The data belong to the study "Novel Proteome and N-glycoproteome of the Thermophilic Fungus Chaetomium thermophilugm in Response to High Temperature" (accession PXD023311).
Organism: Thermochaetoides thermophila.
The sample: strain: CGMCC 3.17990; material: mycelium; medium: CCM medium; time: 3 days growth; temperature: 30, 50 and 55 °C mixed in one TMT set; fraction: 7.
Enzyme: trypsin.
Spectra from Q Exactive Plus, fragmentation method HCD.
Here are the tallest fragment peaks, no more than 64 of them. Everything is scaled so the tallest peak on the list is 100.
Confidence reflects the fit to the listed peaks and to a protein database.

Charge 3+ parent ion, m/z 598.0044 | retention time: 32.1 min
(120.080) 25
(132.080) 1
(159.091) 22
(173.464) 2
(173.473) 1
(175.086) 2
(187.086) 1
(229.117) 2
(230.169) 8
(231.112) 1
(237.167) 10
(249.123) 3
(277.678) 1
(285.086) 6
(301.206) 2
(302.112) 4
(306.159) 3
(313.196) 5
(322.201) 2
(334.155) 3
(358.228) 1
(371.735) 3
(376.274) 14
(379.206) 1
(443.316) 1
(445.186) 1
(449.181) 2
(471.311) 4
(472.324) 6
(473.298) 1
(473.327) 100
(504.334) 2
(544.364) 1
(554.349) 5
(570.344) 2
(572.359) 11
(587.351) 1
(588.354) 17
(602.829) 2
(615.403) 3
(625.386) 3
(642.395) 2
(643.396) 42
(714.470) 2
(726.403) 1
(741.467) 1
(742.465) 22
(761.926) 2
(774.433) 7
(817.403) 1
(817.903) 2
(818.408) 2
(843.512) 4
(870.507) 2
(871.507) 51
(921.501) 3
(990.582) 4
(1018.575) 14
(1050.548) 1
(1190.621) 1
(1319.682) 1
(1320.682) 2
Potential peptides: {"[TMT6plex]-AGLTAVEFWDPK[TMT6plex]": "99%"}
Mass error: -3.3 ppm
Matched intensity: 87%
Protein's organism: Chaetomium thermophilum
Stretches of unproven order: none
Peak labels:
m/z 120.080: imm(F)
m/z 159.091: imm(W)
m/z 229.117: int(VE)
m/z 230.169: cleaved tag
m/z 237.167: y2++
m/z 301.206: b1
m/z 302.112: int(WD)
m/z 306.159: int(FW-CO)
m/z 334.155: int(FW)
m/z 358.228: b2
m/z 376.274: y1
m/z 379.206: y4-NH3++
m/z 443.316: a3
m/z 449.181: int(FWD)
m/z 471.311: b3
m/z 473.327: y2
m/z 544.364: a4
m/z 554.349: b4-H2O
m/z 570.344: y3-H2O
m/z 572.359: b4
m/z 588.354: y3
m/z 615.403: a5
m/z 625.386: b5-H2O
m/z 643.396: b5
m/z 714.470: a6
m/z 742.465: b6
m/z 774.433: y4
m/z 843.512: a7
m/z 871.507: b7
m/z 921.501: y5
m/z 990.582: a8
m/z 1018.575: b8
m/z 1050.548: y6
m/z 1319.682: b10
m/z 1320.682: b10 iso1